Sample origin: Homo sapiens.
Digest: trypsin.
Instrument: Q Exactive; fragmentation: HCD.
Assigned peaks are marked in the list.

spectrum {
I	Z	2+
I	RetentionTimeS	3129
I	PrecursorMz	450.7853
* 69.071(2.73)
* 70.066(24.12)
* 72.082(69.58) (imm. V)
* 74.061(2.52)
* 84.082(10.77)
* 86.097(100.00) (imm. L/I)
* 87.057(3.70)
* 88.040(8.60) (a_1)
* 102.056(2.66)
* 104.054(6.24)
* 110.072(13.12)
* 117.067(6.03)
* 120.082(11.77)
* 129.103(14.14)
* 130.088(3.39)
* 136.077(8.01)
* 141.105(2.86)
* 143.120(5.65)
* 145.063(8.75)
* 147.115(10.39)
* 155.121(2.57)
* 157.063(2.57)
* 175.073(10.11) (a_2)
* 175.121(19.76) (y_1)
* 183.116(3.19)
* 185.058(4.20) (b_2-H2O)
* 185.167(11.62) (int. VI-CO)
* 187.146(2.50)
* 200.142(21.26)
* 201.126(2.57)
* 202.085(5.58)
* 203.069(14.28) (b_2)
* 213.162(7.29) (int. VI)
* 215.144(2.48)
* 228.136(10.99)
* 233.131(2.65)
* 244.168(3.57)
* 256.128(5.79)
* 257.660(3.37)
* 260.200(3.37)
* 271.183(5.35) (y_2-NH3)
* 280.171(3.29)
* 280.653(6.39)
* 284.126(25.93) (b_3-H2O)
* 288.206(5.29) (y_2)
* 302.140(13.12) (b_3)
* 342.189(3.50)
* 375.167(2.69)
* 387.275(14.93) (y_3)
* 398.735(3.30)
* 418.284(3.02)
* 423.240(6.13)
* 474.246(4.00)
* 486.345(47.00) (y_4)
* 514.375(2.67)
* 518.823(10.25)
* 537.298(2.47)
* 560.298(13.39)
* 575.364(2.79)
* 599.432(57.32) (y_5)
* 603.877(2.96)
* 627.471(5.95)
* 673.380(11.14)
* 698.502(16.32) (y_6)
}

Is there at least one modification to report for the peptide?
The answer is no.

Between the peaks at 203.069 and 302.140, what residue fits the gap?
The two peaks differ by 99.071; this matches valine (V), residue mass 99.068.

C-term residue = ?
R = arginine.

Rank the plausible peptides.
#1 DSVIVVLR - almost certain, 99%

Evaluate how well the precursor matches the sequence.
The expected m/z is 450.7793, making the error +13.3 ppm.

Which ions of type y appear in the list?
y1, y2, y3, y4, y5 and y6.